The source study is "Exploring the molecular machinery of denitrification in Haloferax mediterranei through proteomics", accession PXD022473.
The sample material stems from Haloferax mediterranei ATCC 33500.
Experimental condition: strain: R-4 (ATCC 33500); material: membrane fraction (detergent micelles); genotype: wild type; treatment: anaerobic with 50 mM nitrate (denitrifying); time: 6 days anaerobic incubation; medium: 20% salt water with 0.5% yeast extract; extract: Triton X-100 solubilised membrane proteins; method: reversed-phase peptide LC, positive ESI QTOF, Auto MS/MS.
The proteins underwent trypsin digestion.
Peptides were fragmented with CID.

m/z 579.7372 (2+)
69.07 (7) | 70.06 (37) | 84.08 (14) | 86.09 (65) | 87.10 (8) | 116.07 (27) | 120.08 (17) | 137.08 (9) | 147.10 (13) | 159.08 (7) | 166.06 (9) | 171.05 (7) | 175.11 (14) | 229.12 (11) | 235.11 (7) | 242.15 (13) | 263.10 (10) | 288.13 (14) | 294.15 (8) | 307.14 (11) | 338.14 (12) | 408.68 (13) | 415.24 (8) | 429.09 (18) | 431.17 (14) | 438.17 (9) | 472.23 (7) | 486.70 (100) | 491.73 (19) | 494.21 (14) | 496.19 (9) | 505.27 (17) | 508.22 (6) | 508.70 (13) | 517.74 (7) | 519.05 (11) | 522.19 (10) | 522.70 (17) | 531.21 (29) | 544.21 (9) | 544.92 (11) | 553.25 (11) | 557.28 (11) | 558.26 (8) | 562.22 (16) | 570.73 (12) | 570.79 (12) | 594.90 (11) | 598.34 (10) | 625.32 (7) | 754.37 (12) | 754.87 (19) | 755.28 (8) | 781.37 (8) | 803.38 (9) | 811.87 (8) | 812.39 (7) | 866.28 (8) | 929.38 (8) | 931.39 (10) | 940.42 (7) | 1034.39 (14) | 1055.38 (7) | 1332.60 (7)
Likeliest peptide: ADFAIETGEAP, carrying a calcium ion in place of two protons (+37.947 Da) at an undetermined site, tentative
Observed mass: 1157.460 Da
Fragment ions:
immonium L/I 86.09
immonium P 70.06
y1 116.07
immonium F 120.08
parent-H2O++ 570.73
a2 159.08